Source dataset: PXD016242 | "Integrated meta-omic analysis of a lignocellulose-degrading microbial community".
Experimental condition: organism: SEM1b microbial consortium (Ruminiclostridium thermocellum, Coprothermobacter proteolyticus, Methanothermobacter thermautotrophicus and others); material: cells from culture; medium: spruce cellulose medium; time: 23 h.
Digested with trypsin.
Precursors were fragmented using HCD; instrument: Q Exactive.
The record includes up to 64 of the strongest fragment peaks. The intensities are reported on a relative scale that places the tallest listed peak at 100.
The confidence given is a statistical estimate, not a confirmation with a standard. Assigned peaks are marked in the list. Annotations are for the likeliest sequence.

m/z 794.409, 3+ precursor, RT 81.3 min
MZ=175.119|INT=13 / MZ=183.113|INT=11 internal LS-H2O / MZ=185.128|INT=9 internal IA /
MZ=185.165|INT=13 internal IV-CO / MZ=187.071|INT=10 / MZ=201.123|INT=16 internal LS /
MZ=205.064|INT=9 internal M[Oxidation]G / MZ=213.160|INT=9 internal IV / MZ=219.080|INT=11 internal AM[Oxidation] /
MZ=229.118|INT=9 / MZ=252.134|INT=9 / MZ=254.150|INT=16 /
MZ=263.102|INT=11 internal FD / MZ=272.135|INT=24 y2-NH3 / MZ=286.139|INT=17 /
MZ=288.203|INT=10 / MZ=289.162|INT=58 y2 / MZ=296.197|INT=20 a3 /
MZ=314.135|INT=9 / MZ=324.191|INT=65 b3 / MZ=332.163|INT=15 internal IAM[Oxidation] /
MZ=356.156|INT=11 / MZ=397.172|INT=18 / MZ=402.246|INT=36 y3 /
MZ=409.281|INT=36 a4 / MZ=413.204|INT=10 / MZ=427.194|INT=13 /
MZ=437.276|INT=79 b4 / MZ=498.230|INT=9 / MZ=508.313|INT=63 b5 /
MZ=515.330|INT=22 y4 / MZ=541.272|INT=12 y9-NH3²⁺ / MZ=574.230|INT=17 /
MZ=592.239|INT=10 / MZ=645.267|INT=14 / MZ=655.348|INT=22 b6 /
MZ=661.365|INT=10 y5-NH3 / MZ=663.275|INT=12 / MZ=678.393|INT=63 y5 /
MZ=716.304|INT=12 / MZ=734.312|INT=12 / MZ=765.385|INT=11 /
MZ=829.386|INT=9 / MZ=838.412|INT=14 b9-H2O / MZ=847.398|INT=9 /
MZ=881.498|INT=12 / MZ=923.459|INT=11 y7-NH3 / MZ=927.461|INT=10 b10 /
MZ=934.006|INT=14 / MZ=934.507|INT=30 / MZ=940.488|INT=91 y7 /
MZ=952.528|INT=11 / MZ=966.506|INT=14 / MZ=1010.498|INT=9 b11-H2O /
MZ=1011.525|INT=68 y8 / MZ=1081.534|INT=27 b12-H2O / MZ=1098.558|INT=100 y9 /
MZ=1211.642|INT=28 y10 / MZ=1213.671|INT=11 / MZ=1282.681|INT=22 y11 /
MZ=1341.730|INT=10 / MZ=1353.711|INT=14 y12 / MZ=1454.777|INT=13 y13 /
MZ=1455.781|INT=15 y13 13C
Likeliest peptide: [Gln->pyro-Glu]-QIVIAM[Oxidation]GSGATAALSAFDYLIRN (confident)
Modified residues: cyclisation to pyroglutamate on the N-terminus and oxidation on M6
Elemental formula: C106H169N27O33S
Calculated mass: 2380.2097 Da
Share of listed intensity explained: 74%
From protein: Alkyl hydroperoxide reductase, F subunit (Cthe_1964, A3DGV3)
Location: 487-509
Stretches of unproven order: Q1-V3, G7-A10, F17-D18, R22-N23